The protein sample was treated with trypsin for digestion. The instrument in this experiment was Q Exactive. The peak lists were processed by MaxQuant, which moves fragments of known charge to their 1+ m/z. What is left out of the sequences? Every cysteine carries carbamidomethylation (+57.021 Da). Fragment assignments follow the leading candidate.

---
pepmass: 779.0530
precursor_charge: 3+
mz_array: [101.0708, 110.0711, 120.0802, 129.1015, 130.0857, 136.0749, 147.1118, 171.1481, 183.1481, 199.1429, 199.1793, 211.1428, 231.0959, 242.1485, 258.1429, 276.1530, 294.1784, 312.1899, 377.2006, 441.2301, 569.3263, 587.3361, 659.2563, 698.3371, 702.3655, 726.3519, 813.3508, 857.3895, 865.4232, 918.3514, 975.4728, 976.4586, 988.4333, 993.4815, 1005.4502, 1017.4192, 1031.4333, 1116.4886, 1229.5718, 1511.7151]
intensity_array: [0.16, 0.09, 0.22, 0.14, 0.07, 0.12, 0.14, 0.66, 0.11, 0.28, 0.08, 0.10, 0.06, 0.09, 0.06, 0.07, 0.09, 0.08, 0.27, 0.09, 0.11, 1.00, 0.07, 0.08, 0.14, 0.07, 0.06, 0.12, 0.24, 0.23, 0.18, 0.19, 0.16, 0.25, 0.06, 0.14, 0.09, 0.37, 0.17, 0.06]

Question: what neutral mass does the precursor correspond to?
Subtract 1.00728 from the m/z and multiply the result by 3: 2334.137 Da.

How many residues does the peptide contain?
Residues: 19.

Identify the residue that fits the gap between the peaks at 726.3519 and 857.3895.
The separation is 131.0376, consistent with methionine (M) at residue mass 131.0405.

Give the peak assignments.
- 147.1118: y_1
- 276.1530: y_2
- 377.2006: y_3
- 587.3361: y_5
- 702.3655: y_6
- 865.4232: y_7
- 993.4815: y_8
- 199.1429: b_2
- 726.3519: b_6
- 857.3895: b_7
- 988.4333: b_8
- 1116.4886: b_9
- 1229.5718: b_10
- 129.1015: y_1-18
- 130.0857: y_1-17
- 258.1429: y_2-18
- 569.3263: y_5-18
- 975.4728: y_8-18
- 976.4586: y_8-17
- 171.1481: a_2
- 183.1481: internal PL-28
- 211.1428: internal PL
- 231.0959: internal TE
- 242.1485: internal QL
- 294.1784: internal PLT-18
- 312.1899: internal PLT
- 441.2301: internal PLTE
- 101.0708: immonium Q
- 110.0711: immonium H
- 120.0802: immonium F
- 136.0749: immonium Y

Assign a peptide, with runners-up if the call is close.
{"VVFENHMMQLIQYDPLTEK": "99%"}